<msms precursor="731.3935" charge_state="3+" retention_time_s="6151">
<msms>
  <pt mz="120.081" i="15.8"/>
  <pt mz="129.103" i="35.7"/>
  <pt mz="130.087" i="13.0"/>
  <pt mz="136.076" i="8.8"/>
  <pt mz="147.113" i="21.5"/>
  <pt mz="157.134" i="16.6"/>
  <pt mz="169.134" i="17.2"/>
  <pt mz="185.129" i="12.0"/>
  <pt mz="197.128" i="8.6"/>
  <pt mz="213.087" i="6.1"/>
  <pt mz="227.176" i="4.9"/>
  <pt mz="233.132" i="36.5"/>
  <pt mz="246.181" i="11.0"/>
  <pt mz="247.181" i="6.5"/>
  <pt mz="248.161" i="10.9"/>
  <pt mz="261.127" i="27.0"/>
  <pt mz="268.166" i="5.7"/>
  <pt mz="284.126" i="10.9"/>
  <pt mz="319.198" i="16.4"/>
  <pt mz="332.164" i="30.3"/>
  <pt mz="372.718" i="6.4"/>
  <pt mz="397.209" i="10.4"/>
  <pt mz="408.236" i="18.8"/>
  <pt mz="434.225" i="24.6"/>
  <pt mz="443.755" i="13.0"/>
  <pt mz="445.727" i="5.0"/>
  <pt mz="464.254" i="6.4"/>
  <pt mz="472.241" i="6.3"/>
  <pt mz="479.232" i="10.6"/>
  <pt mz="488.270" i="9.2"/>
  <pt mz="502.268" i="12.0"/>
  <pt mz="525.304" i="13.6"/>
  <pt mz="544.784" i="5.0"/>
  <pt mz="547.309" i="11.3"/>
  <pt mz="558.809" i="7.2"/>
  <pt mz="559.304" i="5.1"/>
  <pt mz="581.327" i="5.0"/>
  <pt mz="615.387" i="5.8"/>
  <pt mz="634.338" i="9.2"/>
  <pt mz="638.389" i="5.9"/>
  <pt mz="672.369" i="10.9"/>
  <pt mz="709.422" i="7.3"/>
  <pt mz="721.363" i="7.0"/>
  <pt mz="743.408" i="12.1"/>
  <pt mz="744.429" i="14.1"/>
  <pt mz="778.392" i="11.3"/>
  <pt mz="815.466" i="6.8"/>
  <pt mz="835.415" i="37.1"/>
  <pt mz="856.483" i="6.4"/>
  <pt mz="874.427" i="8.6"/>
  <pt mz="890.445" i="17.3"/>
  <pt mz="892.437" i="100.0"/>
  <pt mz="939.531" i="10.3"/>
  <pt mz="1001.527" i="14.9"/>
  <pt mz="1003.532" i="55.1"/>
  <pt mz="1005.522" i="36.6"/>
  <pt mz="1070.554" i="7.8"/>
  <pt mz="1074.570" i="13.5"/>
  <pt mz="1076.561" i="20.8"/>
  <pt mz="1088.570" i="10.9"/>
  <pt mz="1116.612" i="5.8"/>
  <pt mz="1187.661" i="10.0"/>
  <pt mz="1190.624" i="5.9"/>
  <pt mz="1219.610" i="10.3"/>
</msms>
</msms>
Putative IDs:
1. M[+15.9949]IAFKPDALIALGGGSSIDATK (firm, 99%)
Molecular formula: C97H162N24O31S | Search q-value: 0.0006 | Residues the ladder does not order: M1-I2, K5-A8, G15-S16
Assigned peaks: 147.11: y1; 248.16: y2; 319.20: y3; 434.23: y4; 547.31: y5; 634.34: y6; 778.39: y8; 835.42: y9; 892.44: y10; 1005.52: y11; 1076.56: y12; 261.13: b2; 332.16: b3; 479.23: b4; 890.45: b8; 445.73: b8++; 1003.53: b9; 502.27: b9++; 1116.61: b10; 558.81: b10++; 129.10: y1-H2O; 130.09: y1-NH3; 874.43: y10-H2O; 197.13: b2-CH4SO; 268.17: b3-CH4SO; 939.53: b9-CH4SO; 233.13: a2; 157.13: int. IA-CO; 185.13: int. IA; 213.09: int. PD; 227.18: int. LI; 284.13: int. PDA; 397.21: int. PDAL; 581.33: int. PDALIA; 120.08: imm(F)

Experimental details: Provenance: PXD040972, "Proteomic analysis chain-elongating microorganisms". enzyme=trypsin. Acquired on Q Exactive with HCD.